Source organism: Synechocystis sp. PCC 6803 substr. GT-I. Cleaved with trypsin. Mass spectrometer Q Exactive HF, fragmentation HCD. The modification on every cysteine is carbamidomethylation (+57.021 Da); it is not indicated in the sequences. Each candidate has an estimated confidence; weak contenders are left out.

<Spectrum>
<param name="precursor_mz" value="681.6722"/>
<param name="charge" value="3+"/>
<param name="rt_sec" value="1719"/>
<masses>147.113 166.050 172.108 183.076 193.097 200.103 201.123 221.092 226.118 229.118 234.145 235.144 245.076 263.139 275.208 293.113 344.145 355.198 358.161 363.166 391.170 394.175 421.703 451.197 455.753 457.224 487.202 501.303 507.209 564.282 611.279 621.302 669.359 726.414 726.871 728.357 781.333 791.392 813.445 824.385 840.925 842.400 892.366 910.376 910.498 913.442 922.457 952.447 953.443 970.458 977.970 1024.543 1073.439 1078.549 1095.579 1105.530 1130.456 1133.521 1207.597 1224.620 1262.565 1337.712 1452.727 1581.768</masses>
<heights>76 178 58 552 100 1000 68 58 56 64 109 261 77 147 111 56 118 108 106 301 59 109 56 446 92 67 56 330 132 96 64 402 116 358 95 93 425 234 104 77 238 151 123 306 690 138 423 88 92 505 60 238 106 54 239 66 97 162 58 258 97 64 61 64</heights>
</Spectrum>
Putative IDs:
1. AQYVEDIEANPSPQPEKK | 0.99
PTMs: none; Molecular formula: C89H139N23O32; Precursor error: -0.4 ppm; Explained intensity: 62%; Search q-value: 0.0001; From protein: Sll1911 protein (sll1911, P73253); Position in protein: 12-29; Taxon: Synechocystis sp.; Neutral mass: 2041.995 Da; Residues the ladder does not order: A1-Q2, P13-Q14, P15-E16
Peak identities: 147.113 (y1) | 172.108 (a2) | 183.076 (b2-NH3) | 200.103 (b2) | 201.123 (internal VE-CO) | 226.118 (internal PQ) | 229.118 (internal VE) | 235.144 (internal YV-CO) | 263.139 (internal YV) | 275.208 (y2) | 355.198 (y6-NH3++) | 358.161 (internal EDI) | 363.166 (b3) | 455.753 (y8++) | 487.202 (internal EDIE) | 501.303 (y4) | 507.209 (internal YVED) | 669.359 (y12++) | 726.414 (y6) | 726.871 (y13++) | 791.392 (y14++) | 813.445 (y7) | 840.925 (y15++) | 910.498 (y8) | 922.457 (y16++) | 977.970 (y17-NH3++) | 1024.543 (y9) | 1078.549 (y10-NH3) | 1095.579 (y10) | 1133.521 (b10) | 1207.597 (y11-NH3) | 1224.620 (y11) | 1337.712 (y12) | 1452.727 (y13) | 1581.768 (y14)
Probably mixed in: EDVREVNAGYECGIGCSK (3+, m/z 681.64): 234.145 (y2) | 245.076 (b2) | 344.145 (b3) | 394.175 (y3) | 451.197 (y4) | 564.282 (y5) | 621.302 (y6) | 728.357 (b6) | 781.333 (y7) | 842.400 (b7) | 910.376 (y8) | 913.442 (b8) | 970.458 (b9) | 1073.439 (y9) | 1130.456 (y10) | 1262.565 (b11)